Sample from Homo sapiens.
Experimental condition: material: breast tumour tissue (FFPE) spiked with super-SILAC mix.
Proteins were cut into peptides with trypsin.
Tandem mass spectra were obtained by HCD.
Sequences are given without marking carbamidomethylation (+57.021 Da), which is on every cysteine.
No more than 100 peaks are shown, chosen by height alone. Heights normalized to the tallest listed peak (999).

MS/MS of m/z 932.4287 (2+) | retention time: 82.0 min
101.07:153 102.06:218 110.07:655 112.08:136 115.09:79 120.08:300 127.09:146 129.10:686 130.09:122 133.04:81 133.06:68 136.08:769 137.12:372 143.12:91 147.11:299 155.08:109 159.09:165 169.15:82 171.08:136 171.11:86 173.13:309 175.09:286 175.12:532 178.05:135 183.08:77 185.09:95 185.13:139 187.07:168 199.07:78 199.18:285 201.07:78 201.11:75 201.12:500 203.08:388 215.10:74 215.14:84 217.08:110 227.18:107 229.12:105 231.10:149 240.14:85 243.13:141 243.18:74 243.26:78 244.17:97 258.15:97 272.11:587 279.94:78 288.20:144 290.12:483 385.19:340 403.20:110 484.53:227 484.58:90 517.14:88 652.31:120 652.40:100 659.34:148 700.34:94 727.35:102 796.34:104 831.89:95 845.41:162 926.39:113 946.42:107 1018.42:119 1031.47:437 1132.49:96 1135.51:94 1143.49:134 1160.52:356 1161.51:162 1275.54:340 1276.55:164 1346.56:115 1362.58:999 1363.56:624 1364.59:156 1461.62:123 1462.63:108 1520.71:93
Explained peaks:
Q immonium	101.07
E immonium	102.06
a2	175.09
y1	175.12
b2	203.08
b3-H2O	272.11
y2	288.20
b3	290.12
b4-H2O	385.19
b4	403.20
y5	659.34
y7	845.41
y9	1031.47
y10-NH3	1143.49
y10	1160.52
y11	1275.54
y11 M+1	1276.55
y12	1362.58
y13	1461.62
y13 M+1	1462.63
Suggested sequence: AMSLVSN[Deamidated]EGEGEQNEIR
Est. probability: 99%
Mods: deamidation on N7; Calculated mass: 1862.8316 Da; Matched intensity: 38%; Backbone bonds with an ion: 11 of 16; Protein match: Inositol 1,4,5-trisphosphate-gated calcium channel ITPR3 (ITPR3, Q14573); Protein positions: 2607-2623; Neutral mass: 1862.843 Da